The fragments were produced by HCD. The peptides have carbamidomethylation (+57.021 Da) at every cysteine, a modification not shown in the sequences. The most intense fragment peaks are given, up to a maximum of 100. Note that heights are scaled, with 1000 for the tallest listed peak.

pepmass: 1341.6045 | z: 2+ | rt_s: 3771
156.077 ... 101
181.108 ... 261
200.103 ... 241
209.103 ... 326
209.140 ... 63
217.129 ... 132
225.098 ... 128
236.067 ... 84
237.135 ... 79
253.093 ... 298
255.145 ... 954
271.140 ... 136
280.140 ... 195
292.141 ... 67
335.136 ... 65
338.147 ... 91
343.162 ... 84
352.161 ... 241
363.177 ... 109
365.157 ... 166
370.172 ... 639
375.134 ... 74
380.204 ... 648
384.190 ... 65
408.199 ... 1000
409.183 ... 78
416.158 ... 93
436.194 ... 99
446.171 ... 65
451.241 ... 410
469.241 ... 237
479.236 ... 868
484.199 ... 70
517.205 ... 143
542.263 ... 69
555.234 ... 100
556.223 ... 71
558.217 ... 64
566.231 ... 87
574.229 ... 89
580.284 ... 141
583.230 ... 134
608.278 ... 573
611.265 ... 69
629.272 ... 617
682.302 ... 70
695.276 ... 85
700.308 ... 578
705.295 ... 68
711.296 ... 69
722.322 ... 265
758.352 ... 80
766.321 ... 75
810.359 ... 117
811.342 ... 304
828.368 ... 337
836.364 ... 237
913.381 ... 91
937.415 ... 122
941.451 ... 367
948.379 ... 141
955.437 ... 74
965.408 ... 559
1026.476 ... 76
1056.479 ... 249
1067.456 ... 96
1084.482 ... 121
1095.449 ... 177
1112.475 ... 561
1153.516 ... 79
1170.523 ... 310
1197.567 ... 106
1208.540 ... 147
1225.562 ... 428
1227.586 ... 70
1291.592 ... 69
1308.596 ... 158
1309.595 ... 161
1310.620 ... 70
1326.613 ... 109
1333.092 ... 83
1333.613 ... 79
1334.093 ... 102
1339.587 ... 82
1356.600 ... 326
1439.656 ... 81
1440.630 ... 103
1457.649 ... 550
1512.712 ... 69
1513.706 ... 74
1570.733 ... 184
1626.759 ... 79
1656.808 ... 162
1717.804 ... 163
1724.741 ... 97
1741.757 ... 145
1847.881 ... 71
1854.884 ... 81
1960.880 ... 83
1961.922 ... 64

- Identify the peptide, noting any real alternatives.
    AQAHAENNEFITWNDIQACVDHV (confidence 99%)

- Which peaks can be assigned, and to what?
  int. AH-CO at 181.11, b2 at 200.10, int. AH at 209.10, int. DH-CO at 225.10, y2-H2O at 237.14, int. DH at 253.09, y2 at 255.15, b3 at 271.14, int. AHA at 280.14, int. HAE at 338.15, int. NDI at 343.16, y3-H2O at 352.16, y3 at 370.17, int. CVD at 375.13, a4 at 380.20, b4 at 408.20, int. AHAE at 409.18, int. WND at 416.16, int. ACVD at 446.17, a5 at 451.24, y4 at 469.24, b5 at 479.24, int. TWND at 517.21, a6 at 580.28, b6 at 608.28, y5-H2O at 611.27, y5 at 629.27, y6-H2O at 682.30, y6 at 700.31, b7-NH3 at 705.30, b7 at 722.32, y7-H2O at 810.36, y7-NH3 at 811.34, y7 at 828.37, b8 at 836.36, a9 at 937.42, y8 at 941.45, b9-NH3 at 948.38, b9 at 965.41, y9 at 1056.48, a10 at 1084.48, b10-NH3 at 1095.45, b10 at 1112.48, y10 at 1170.52, a11 at 1197.57, b11-NH3 at 1208.54, b11 at 1225.56, b12-H2O at 1308.60, b12-H2O isotope at 1309.60, b12 at 1326.61, precursor-NH3 2+ at 1333.09, y11 at 1356.60, y12-NH3 at 1440.63, y12 at 1457.65, y13 at 1570.73, y14 at 1717.80, b15-NH3 at 1724.74, b15 at 1741.76, y16 at 1960.88